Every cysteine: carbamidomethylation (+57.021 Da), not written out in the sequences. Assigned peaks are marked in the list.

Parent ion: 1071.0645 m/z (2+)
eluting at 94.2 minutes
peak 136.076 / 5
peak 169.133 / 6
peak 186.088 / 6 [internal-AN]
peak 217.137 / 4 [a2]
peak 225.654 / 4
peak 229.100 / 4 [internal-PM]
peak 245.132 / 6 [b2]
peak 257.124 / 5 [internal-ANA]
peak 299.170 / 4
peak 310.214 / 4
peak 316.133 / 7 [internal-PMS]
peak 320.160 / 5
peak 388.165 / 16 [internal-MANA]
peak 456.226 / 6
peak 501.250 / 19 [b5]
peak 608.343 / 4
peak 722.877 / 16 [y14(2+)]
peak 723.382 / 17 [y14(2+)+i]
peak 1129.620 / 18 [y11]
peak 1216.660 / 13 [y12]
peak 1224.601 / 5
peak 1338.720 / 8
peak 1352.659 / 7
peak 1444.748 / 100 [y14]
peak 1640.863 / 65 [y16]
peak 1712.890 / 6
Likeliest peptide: IMANAPVPMSPLESLASSAVR
Probability correct: 90%
Elemental formula: C92H157N25O29S2; Calculated mass: 2140.1020 Da; Intensity explained: 82%; Cleavages seen: 5 of 20; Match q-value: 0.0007; Residues whose order the peaks leave open: I1-M2, A3-A5, P6-V7, P8-M9, P11-R21

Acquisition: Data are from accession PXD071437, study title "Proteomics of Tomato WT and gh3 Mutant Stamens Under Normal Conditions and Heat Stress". The sample material stems from Solanum lycopersicum. Sample details: strain: Micro-Tom; material: stamens from 10 mm floral buds. The sample was digested using trypsin. Mass spectrometer: Q Exactive.